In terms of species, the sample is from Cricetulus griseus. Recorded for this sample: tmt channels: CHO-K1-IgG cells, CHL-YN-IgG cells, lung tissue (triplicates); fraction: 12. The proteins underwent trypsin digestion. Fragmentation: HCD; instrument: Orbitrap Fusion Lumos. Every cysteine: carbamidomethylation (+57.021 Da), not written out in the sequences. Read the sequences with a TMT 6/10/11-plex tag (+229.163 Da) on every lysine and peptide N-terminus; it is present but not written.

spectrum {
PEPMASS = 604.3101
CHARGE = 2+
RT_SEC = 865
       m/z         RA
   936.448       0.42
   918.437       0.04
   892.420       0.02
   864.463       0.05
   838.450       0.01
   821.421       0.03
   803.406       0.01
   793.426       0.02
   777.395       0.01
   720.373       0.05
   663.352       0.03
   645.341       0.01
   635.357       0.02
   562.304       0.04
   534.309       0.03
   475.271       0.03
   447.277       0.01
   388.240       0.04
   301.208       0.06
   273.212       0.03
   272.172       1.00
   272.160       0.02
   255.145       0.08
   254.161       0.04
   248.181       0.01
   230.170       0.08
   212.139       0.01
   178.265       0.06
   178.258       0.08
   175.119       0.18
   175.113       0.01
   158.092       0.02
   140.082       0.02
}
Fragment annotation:
158.092 y1-NH3
175.119 y1
230.170 tag ion
254.161 y2-H2O
255.145 y2-NH3
272.172 y2
273.212 a1
301.208 b1
388.240 b2
447.277 a3
475.271 b3
534.309 a4
562.304 b4
635.357 a5
645.341 b5-H2O
663.352 b5
720.373 b6
793.426 a7
803.406 b7-H2O
821.421 b7
918.437 b8-H2O
936.448 b8
Candidate: ASSSTGTDPR
Confidence: 99%
Modifications: only the fixed ones
Cleavages seen: 9 of 9
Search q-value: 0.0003
Stretches of unproven order: none